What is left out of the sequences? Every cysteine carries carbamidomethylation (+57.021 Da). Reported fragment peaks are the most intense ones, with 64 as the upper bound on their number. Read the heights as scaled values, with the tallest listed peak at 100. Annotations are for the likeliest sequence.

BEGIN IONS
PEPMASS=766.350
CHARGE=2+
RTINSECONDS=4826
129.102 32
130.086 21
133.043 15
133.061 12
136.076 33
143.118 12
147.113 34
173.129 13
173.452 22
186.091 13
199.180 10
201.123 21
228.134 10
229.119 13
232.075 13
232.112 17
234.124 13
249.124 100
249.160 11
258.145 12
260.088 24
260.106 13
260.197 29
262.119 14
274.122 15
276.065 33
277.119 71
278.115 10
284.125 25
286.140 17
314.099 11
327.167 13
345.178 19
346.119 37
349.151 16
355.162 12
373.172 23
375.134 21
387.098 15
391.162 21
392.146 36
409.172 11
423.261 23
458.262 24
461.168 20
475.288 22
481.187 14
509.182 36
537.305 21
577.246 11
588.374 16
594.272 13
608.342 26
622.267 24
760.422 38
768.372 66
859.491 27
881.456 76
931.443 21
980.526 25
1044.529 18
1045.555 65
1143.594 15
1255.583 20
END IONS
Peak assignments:
y1: 147.11
y2: 260.20
y3: 423.26
y4: 537.31
y5: 608.34
y6: 768.37
y7: 881.46
y8: 980.53
y10: 1255.58
b2: 277.12
b3: 392.15
y1-H2O: 129.10
y1-NH3: 130.09
a2: 249.12
int. CAN: 346.12
int. ANY: 349.15
int. DCV: 375.13
int. CANY: 509.18
imm(C(cam)): 133.04
imm(Y): 136.08
Rank 1: FEDCVICANYIK (99%)
PTMs: only the fixed ones; Formula: C67H102N16O21S2; Theoretical neutral mass: 1530.6847 Da; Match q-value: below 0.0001; Protein: Cell division protein SepF (HMPREF0397_0089, D5RA54); Protein positions: 15-26; Organism: Fusobacterium nucleatum; Precursor neutral mass: 1530.685 Da

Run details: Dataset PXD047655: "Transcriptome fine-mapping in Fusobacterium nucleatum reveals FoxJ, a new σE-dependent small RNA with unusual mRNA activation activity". The sample was obtained from Fusobacterium nucleatum subsp. nucleatum ATCC 23726. The digesting enzyme was trypsin. Mass spectrometer Orbitrap Fusion, fragmentation HCD.